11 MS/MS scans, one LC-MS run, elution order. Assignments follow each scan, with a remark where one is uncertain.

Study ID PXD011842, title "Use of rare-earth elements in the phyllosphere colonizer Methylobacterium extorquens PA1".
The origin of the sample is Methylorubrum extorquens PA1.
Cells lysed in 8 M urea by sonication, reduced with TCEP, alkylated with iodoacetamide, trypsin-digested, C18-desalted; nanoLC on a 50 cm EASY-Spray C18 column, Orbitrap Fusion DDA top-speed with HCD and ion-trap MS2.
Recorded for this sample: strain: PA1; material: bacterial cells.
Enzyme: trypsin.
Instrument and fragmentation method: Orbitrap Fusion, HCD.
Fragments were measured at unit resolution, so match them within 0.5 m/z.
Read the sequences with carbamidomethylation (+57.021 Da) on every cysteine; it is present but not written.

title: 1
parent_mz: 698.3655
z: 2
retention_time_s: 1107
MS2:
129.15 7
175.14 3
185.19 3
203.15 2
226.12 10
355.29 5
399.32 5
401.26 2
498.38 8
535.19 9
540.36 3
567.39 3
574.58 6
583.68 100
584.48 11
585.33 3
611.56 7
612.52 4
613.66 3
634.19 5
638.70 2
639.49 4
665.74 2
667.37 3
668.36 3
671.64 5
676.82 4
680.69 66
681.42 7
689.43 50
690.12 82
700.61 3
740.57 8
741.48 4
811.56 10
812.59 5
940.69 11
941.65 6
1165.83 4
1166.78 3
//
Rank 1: ETPKEAEIVSHR (very strong, 99%)
Error: +0.8 ppm; Bond coverage: 10 of 11
Peak assignments:
175.14	y(1)
399.32	y(3)
498.38	y(4)
611.56	y(5)
740.57	y(6)
811.56	y(7)
940.69	y(8)
535.19	y(9)++
1165.83	y(10)
583.68	y(10)++
634.19	y(11)++
567.39	b(5)-H2O
639.49	b(6)-NH3
203.15	a(2)
689.43	p-H2O++
612.52	y(5) 13C
741.48	y(6) 13C
812.59	y(7) 13C
941.65	y(8) 13C
1166.78	y(10) 13C

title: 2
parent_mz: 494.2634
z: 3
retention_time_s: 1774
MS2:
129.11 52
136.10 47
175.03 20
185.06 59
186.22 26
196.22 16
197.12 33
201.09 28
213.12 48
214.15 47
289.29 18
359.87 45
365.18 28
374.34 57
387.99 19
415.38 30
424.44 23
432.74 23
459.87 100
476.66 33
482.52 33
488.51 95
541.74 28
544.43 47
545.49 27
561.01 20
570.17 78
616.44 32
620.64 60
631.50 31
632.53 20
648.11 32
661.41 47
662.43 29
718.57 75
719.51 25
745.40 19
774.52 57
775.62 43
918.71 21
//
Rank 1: QLTGYAESSGIAKR (very strong, 99%)
Error: +0.1 ppm; Bond coverage: 10 of 13
Peak assignments:
175.03	y(1)
374.34	y(3)
544.43	y(5)
631.50	y(6)
718.57	y(7)
359.87	y(7)++
424.44	y(8)++
918.71	y(9)
459.87	y(9)++
541.74	y(10)++
570.17	y(11)++
620.64	y(12)++
415.38	y(8)-H2O++
561.01	y(11)-H2O++
745.40	b(7)-H2O
488.51	p-H2O+++
136.10	Imm-Y
719.51	y(7) 13C

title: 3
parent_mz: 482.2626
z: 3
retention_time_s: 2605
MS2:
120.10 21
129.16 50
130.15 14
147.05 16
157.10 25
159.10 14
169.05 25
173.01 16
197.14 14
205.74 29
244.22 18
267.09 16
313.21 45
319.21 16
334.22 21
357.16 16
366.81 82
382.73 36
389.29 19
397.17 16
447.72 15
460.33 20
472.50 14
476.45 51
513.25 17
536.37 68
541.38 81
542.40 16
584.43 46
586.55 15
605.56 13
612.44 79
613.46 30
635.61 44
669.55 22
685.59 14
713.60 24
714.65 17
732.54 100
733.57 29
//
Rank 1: RGVPMATPVFNGAK (very strong, 99%)
Error: +0.2 ppm; Bond coverage: 8 of 13
Peak assignments:
389.29	y(4)
536.37	y(5)
635.61	y(6)
732.54	y(7)
366.81	y(7)++
313.21	b(3)
157.10	b(3)++
205.74	b(4)++
541.38	b(5)
612.44	b(6)
713.60	b(7)
357.16	b(7)++
605.56	b(12)-H2O++
584.43	a(6)
129.16	a(1) or y(1)-H2O
476.45	p-H2O+++
120.10	Imm-F
542.40	b(5) 13C
613.46	b(6) 13C
733.57	y(7) 13C

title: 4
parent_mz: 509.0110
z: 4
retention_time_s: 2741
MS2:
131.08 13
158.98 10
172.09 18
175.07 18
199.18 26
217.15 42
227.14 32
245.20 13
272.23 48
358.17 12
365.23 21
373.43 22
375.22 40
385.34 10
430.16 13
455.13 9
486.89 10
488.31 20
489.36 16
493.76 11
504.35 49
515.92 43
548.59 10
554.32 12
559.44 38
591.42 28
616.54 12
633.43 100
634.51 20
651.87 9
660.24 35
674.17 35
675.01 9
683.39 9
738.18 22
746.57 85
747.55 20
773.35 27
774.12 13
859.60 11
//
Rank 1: MIEDPEHRPAGLQALAER (very strong, 99%)
Error: -0.5 ppm; Bond coverage: 8 of 17
Peak assignments:
175.07	y(1)
375.22	y(3)
488.31	y(4)
559.44	y(5)
591.42	y(11)++
660.24	y(12)++
245.20	b(2)
674.17	b(12)++
738.18	b(13)++
227.14	b(2)-H2O
217.15	a(2)
358.17	y(3)-NH3 or b(6)++
515.92	y(14)+++ or b(14)+++
773.35	b(14)++ or y(14)++

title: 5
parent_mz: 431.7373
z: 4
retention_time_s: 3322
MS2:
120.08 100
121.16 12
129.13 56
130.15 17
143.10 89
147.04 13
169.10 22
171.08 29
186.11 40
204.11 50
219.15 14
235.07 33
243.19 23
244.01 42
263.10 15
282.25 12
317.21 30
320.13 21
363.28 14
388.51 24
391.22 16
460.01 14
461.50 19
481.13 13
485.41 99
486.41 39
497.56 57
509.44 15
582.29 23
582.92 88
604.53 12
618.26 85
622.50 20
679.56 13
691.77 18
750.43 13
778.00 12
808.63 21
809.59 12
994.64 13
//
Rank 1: VAGDFAGIGKWHPAIGK (very strong, 99%)
Error: -0.3 ppm; Bond coverage: 10 of 16
Peak assignments:
147.04	y(1)
204.11	y(2)
317.21	y(3)
485.41	y(5)
243.19	y(5)++
622.50	y(6)
808.63	y(7)
497.56	y(9)++
582.29	y(11)++
691.77	y(13)++
461.50	y(13)+++
171.08	b(2)
129.13	y(1)-H2O
186.11	y(2)-H2O
604.53	y(6)-H2O
143.10	a(2)
388.51	y(4) or y(11)+++
618.26	b(7) or y(12)++
120.08	Imm-F
486.41	y(5) 13C
809.59	y(7) 13C

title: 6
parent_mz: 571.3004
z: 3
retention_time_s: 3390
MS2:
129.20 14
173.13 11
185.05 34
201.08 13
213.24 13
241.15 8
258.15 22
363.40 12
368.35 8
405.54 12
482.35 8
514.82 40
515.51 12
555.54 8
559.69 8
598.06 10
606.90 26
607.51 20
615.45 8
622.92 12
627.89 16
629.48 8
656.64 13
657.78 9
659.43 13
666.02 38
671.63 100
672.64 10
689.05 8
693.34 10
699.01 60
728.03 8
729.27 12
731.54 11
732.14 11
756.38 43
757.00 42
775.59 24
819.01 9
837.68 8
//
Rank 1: AEGLEALGWRPAQASR (strong, 90%)
Error: -0.5 ppm; Bond coverage: 6 of 15
Peak assignments:
629.48	y(6)
514.82	y(9)++
606.90	y(11)++
671.63	y(12)++
728.03	y(13)++
756.38	y(14)++
201.08	b(2)
258.15	b(3)
173.13	a(2)

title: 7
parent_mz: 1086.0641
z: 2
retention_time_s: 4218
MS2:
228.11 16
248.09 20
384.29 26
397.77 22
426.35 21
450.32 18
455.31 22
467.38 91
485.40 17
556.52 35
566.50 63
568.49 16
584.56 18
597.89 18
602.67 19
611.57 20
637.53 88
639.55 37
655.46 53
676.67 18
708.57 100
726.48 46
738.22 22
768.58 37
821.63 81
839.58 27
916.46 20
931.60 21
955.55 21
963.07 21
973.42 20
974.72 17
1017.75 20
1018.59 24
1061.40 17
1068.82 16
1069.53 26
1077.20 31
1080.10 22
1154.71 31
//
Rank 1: RGPAPTNLPIPPYAFESDTK (weak, 60%); something unlisted (weak, 40%)
Peak assignments:
248.09	y(2)
450.32	y(4)
726.48	y(6)
1154.71	y(10)
1017.75	b(10)
1077.20	p-H2O++

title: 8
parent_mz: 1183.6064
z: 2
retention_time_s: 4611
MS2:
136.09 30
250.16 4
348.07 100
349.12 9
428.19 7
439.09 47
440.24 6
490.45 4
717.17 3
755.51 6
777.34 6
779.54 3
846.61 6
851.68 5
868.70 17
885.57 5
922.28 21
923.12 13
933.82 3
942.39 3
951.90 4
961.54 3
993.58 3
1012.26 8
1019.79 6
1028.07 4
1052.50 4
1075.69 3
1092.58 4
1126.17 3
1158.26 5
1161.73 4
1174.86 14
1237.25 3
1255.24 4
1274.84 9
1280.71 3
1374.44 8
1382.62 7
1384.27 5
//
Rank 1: TLEAGGPETHVTVLDINEAMLR (strong, 90%)
Error: +1.5 ppm; Bond coverage: 7 of 21
Peak assignments:
490.45	y(4)
846.61	y(7)
961.54	y(8)
1274.84	y(11)
1012.26	y(19)++
755.51	b(8)
993.58	b(10)
1092.58	b(11)
1174.86	p-H2O++

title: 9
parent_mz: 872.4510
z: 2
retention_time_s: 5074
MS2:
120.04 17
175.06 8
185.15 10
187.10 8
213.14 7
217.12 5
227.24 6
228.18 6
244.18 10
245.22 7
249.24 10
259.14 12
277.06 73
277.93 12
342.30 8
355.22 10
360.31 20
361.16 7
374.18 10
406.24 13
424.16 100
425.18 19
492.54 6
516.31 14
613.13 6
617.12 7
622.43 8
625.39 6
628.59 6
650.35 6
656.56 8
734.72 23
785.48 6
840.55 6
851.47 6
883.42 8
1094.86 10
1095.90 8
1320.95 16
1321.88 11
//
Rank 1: M(+15.99)EFPEPVIEIAVEPK (strong, 90%)
Error: +4.2 ppm; Bond coverage: 6 of 14
Peak assignments:
244.18	y(2)
656.56	y(6)
785.48	y(7)
1094.86	y(10)
1320.95	y(12)
734.72	y(13)++
277.06	b(2)
424.16	b(3)
650.35	b(5)
227.24	y(2)-NH3
355.22	y(3)-H2O
259.14	b(2)-H2O
406.24	b(3)-H2O
249.24	a(2)
622.43	a(5)
425.18	b(3) 13C
1095.90	y(10) 13C
1321.88	y(12) 13C

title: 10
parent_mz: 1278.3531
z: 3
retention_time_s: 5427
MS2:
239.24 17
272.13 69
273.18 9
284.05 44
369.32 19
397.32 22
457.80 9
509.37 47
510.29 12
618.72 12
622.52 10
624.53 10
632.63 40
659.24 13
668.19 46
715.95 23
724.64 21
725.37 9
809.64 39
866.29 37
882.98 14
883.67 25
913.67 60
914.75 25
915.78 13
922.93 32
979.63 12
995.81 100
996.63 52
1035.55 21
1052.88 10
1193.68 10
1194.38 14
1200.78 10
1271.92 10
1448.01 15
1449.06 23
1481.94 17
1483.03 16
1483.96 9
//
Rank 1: VRPQNTLPTANAALPADIPGAPADPLASTVPQMTAIPR (strong, 90%)
Error: +1.8 ppm; Bond coverage: 12 of 37
Peak assignments:
272.13	y(2)
913.67	y(8)
1200.78	y(11)
1271.92	y(12)
1481.94	y(14)
995.81	y(20)++
1193.68	y(24)++
809.64	b(7)
632.63	b(12)++
668.19	b(13)++
1448.01	b(14)
724.64	b(14)++
866.29	b(17)++
922.93	b(18)++
1035.55	b(21)++
239.24	b(2)-NH3
979.63	a(9)
914.75	y(8) 13C
1483.03	y(14) 13C

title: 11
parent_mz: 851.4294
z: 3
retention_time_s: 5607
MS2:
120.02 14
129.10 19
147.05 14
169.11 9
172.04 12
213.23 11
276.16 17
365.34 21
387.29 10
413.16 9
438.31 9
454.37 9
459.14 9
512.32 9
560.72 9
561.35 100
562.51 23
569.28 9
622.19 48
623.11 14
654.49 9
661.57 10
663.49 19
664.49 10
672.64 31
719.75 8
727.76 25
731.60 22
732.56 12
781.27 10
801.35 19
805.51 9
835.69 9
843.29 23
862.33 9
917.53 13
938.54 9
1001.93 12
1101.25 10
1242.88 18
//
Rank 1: NGSQSTFIVFQTPEEGVGIPVSMK (strong, 90%)
Error: +1.4 ppm; Bond coverage: 10 of 23
Peak assignments:
147.05	y(1)
365.34	y(3)
561.35	y(5)
731.60	y(7)
1242.88	y(12)
622.19	y(12)++
672.64	y(13)++
172.04	b(2)
387.29	b(4)
835.69	b(8)
862.33	b(16)++
663.49	y(13)-H2O++
917.53	b(9)-NH3
120.02	Imm-F
562.51	y(5) 13C
732.56	y(7) 13C